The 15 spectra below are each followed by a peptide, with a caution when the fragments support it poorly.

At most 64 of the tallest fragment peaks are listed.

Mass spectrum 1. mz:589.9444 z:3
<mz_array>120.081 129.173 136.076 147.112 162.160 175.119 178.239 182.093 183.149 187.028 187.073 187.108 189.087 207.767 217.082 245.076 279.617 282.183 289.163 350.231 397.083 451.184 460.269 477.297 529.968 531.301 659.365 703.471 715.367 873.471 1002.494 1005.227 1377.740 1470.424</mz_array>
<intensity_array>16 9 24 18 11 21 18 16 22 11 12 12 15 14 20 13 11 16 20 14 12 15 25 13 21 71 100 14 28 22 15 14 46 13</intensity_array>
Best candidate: SEYATDVEDVQAWVR
Confidence in the match: 99%
Competing matches: none
Mods: none
Monoisotopic mass: 1766.8111 Da
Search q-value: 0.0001
Ion assignments:
659.37  y5
531.30  y4
460.27  y3
136.08  immonium Y
873.47  y7
175.12  y1
217.08  b2
1002.49  y8
189.09  a2
451.18  b4
245.08  internal-ED

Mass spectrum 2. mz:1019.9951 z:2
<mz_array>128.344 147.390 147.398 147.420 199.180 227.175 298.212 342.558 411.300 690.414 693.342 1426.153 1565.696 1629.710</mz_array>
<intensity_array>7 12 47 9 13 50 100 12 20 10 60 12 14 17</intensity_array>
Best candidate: LLAIIESSEADGM[+15.9949]PTSSSSK
Confidence in the match: 60%
Competing matches: none
Ion assignments:
298.21  b3
693.34  y7
227.18  b2
411.30  b4
199.18  a2

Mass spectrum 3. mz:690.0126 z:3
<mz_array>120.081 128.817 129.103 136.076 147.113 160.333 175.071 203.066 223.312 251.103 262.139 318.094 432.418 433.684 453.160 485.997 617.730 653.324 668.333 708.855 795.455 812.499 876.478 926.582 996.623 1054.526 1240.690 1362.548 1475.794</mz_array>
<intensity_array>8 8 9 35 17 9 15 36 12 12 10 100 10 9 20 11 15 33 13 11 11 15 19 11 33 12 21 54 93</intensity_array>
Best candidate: SDDYISFDEAIARPIIDK
Confidence in the match: 90%
Competing matches: none
Mods: none
Monoisotopic mass: 2067.0161 Da
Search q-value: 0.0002
Ion assignments:
318.09  b3
203.07  b2
136.08  immonium Y
996.62  y9
1240.69  y11
147.11  y1
175.07  a2
812.50  y7
262.14  y2
129.10  y1-H2O
120.08  immonium F

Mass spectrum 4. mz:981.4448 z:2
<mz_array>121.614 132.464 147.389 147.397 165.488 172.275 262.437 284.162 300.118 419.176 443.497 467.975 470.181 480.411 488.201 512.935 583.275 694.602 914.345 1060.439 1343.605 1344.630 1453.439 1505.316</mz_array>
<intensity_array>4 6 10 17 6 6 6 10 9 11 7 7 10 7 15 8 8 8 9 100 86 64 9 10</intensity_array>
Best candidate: TSETSIPSVPDNDEDLDK
Confidence in the match: 60%
Competing matches: none
Ion assignments:
1060.44  y9
1343.61  b13
488.20  b5-H2O
419.18  b4
284.16  internal-PSV
300.12  b3-H2O

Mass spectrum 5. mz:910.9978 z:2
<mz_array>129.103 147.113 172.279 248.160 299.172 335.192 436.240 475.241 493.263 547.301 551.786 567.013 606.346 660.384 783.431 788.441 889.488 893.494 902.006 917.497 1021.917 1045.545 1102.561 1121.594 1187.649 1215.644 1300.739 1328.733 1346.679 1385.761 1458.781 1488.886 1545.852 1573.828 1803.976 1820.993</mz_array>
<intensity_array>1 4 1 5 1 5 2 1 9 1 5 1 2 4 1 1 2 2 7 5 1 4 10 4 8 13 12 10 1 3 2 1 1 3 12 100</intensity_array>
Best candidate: RGVSFLQEQGLLGTSTK
Confidence in the match: 99%
Competing matches: none
Mods: none
Monoisotopic mass: 1819.9792 Da
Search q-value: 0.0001
Ion assignments:
1820.99  precursor
1215.64  b11
1300.74  a12
1328.73  b12
1102.56  b10
493.26  y5
1187.65  a11
551.79  b10²⁺
248.16  y2
335.19  y3
147.11  y1
1045.55  b9
660.38  b6
1385.76  b13
1573.83  b15
606.35  y6
436.24  y4
788.44  b7
547.30  b5
299.17  internal-QGL
129.10  y1-H2O

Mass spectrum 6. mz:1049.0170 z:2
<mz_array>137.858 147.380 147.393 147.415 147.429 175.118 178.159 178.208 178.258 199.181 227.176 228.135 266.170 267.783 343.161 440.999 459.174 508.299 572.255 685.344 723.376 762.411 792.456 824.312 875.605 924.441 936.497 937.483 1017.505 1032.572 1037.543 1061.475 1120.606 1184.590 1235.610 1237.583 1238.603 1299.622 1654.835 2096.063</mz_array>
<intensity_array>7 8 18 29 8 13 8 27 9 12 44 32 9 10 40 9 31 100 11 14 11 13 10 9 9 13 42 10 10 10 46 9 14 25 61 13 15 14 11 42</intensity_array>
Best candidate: LLLDDDIDM[+15.9949]TGSAGGVPVHR
Confidence in the match: 90%
Competing matches: none
Mods: oxidation on M9
Monoisotopic mass: 2096.0208 Da
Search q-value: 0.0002
Ion assignments:
508.30  y4
1235.61  y13-CH4SO
1037.54  y11
227.18  b2
936.50  y10
459.17  internal-LDDD
1184.59  y12
1299.62  y13
685.34  b6
175.12  y1
199.18  a2
792.46  y8

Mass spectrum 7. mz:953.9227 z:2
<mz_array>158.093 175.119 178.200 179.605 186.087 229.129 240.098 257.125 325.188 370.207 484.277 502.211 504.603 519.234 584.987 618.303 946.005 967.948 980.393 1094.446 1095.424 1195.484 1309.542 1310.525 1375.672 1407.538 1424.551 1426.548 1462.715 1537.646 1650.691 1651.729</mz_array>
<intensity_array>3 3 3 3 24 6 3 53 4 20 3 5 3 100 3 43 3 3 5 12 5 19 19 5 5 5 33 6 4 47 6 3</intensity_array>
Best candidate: NAALLDNTNC[+57.0215]SDVPSC[+57.0215]R
Confidence in the match: 99%
Competing matches: none
Mods: carbamidomethylation on C10 and carbamidomethylation on C16
Monoisotopic mass: 1905.8309 Da
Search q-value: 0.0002
Ion assignments:
519.23  y4
257.13  b3
1537.65  y13
618.30  y5
1424.55  y12
186.09  b2
370.21  b4
1195.48  y10
1094.45  y9
229.13  a3
1407.54  y12-NH3
502.21  y4-NH3
980.39  y8
240.10  b3-NH3
158.09  a2
175.12  y1

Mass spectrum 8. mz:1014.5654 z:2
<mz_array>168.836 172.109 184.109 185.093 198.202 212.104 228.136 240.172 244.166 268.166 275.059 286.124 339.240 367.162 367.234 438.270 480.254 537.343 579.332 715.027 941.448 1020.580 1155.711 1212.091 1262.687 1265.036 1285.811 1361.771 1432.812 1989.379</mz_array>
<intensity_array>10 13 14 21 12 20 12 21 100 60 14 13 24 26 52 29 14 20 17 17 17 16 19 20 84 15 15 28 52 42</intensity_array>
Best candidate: QTPGLVAVSSTLESTTLVPK
Confidence in the match: 60%
Competing matches: none
Ion assignments:
244.17  y2
1262.69  y12
268.17  internal-PGL
1432.81  y14
367.23  internal-PGLV
438.27  internal-PGLVA
1361.77  y13
367.16  b4-NH3
212.10  b2-H2O
537.34  internal-PGLVAV
579.33  y11-H2O²⁺
480.25  b5-NH3

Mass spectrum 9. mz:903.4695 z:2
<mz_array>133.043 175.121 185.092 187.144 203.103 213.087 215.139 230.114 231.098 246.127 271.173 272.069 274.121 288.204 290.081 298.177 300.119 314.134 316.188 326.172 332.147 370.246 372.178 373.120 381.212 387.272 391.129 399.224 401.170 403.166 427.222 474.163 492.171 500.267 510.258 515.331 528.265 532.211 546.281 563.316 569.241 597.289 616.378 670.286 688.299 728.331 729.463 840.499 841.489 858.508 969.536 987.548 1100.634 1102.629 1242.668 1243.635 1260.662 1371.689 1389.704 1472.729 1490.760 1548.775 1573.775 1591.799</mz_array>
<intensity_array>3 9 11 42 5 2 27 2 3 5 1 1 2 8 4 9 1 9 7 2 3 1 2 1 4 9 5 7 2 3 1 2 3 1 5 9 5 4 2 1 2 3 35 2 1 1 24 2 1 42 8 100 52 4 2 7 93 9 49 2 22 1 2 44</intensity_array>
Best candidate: TLTTEC[+57.0215]IEEITQVLR
Confidence in the match: 99%
Competing matches: none
Mods: carbamidomethylation on C6
Monoisotopic mass: 1804.9241 Da
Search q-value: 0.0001
Ion assignments:
987.55  y8
1260.66  y10
1100.63  y9
1389.70  y11
1591.80  y13
187.14  a2
858.51  y7
616.38  y5
215.14  b2
729.46  y6
1490.76  y12
185.09  internal-TT-H2O
1371.69  y11-H2O
298.18  b3-H2O
175.12  y1
387.27  y3
314.13  internal-TTE-H2O
515.33  y4
288.20  y2
969.54  y8-H2O
399.22  b4-H2O
316.19  b3
1243.64  y10-NH3
391.13  internal-TEC[+57.0215]
203.10  internal-TT
528.27  b5-H2O
246.13  internal-C[+57.0215]I-CO
290.08  internal-EC[+57.0215]
532.21  internal-EC[+57.0215]IE
332.15  internal-TTE
231.10  internal-TE
403.17  internal-EC[+57.0215]I
133.04  immonium C(cam)
546.28  b5
840.50  y7-H2O
274.12  internal-C[+57.0215]I
372.18  internal-IEE
213.09  internal-TE-H2O
230.11  internal-TQ
272.07  internal-EC[+57.0215]-H2O
688.30  b6-H2O
373.12  internal-TEC[+57.0215]-H2O
370.25  y3-NH3

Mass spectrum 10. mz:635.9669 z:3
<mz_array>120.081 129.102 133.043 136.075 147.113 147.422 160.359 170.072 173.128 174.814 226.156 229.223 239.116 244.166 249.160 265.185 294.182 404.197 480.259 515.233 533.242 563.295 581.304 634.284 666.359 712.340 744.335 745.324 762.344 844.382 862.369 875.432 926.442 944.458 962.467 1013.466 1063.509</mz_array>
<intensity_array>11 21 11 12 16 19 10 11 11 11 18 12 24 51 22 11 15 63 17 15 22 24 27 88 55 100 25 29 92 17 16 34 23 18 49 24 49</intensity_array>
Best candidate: HTLQTMMTSLQTEC[+57.0215]PK
Confidence in the match: 95%
Competing matches: none
Mods: carbamidomethylation on C14
Monoisotopic mass: 1904.8794 Da
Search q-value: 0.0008
Ion assignments:
712.34  b6
762.34  y6
634.28  y5
404.20  y3
244.17  y2
962.47  y8
1063.51  y9
875.43  y7
745.32  y6-NH3
581.30  b5
744.34  y6-H2O
1013.47  b9-H2O
239.12  b2
563.30  b5-H2O
533.24  y4
129.10  y1-H2O
226.16  y2-H2O
944.46  y8-H2O
480.26  b4
147.11  y1
515.23  y4-H2O
133.04  immonium C(cam)

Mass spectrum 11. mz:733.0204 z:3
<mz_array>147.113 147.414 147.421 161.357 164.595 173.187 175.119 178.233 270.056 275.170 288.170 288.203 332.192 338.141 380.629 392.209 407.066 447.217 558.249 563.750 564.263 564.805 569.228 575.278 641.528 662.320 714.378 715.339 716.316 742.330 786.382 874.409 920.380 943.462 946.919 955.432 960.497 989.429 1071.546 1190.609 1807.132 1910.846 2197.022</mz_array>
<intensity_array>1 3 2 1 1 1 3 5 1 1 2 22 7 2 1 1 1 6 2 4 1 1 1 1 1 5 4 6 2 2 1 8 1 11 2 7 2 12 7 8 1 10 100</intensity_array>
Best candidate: RIGLVEC[+57.0215]DKHDC[+57.0215]PVDDIR
Confidence in the match: 90%
Competing matches: none
Mods: carbamidomethylation on C7 and carbamidomethylation on C12
Monoisotopic mass: 2196.0416 Da
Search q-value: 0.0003
Ion assignments:
288.20  y2
989.43  y8
943.46  b8
1910.85  y16-NH3
874.41  y7
1190.61  b10-H2O
955.43  b16²⁺
1071.55  b9
662.32  b11²⁺
714.38  y6
563.75  y9²⁺
175.12  y1
946.92  b16-NH3²⁺
742.33  b12²⁺

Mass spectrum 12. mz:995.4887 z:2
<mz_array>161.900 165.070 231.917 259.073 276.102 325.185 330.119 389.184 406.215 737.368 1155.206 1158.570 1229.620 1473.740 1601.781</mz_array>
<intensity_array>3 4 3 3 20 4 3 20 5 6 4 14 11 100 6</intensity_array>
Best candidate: M[+15.9949]QLQPFATESHVTESLR
Confidence in the match: 90%
Competing matches: none
Mods: oxidation on M1
Monoisotopic mass: 1988.9626 Da
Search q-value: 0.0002
Ion assignments:
1473.74  y13
389.18  b3
276.10  b2
1158.57  y10
1229.62  y11
1601.78  y14
737.37  y13²⁺
325.19  b3-CH4SO
259.07  b2-NH3

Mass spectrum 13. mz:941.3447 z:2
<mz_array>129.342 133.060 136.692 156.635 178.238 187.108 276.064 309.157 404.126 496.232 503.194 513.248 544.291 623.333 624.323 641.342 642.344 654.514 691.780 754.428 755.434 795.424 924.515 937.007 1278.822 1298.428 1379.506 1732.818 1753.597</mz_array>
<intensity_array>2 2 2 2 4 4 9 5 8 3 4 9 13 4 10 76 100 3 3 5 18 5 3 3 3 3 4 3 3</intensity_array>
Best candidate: DC[+57.0215]QVAAWDEHSEMC[+57.0215]SG
Confidence in the match: 60%
Competing matches: none
Ion assignments:
276.06  b2
404.13  b3
1379.51  y12
503.19  b4

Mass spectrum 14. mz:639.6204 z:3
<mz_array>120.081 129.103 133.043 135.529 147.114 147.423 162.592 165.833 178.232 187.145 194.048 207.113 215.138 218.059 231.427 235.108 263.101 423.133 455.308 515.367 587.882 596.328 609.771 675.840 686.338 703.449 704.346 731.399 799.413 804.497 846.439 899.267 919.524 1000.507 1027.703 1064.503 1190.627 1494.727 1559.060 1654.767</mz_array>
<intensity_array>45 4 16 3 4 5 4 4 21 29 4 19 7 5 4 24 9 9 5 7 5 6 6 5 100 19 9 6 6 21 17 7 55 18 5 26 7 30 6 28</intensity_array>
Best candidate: FDC[+57.0215]SGC[+57.0215]GDVDTSTVIRK
Confidence in the match: 99%
Competing matches: none
Mods: carbamidomethylation on C3 and carbamidomethylation on C6
Monoisotopic mass: 1915.8404 Da
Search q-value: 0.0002
Ion assignments:
919.52  y8
120.08  immonium F
1494.73  y14
1654.77  y15
235.11  a2
804.50  y7
703.45  y6
133.04  immonium C(cam)
423.13  b3
263.10  b2
704.35  y13²⁺
899.27  b8
515.37  y4
675.84  y12²⁺
218.06  internal-GC[+57.0215]
129.10  y1-H2O
147.11  y1

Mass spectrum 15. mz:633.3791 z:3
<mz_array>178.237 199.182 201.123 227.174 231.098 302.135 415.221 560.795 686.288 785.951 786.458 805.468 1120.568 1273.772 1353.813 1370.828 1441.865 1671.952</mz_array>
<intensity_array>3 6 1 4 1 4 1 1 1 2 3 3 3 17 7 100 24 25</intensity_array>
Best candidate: LLTEAPPVSPLALRPAPR
Confidence in the match: 90%
Competing matches: none
Mods: none
Monoisotopic mass: 1897.1149 Da
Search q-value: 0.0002
Ion assignments:
1370.83  y13
1671.95  y16
1441.87  y14
1273.77  y12
1353.81  y13-NH3
199.18  a2
302.14  internal-TEA
227.17  b2
805.47  b16-NH3²⁺
785.95  y15²⁺
231.10  internal-TE
415.22  internal-LTEA

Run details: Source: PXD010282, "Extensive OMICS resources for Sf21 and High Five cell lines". Species in the dataset: Spodoptera frugiperda and Trichoplusia ni. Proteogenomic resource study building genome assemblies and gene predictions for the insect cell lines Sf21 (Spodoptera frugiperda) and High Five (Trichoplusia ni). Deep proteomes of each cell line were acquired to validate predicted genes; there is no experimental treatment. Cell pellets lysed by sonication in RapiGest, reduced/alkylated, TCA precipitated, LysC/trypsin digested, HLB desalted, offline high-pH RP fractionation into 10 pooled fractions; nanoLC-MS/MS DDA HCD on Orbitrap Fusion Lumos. Proteins were digested with trypsin. Fragment m/z values are singly charged equivalents where a charge could be assigned, and as recorded otherwise.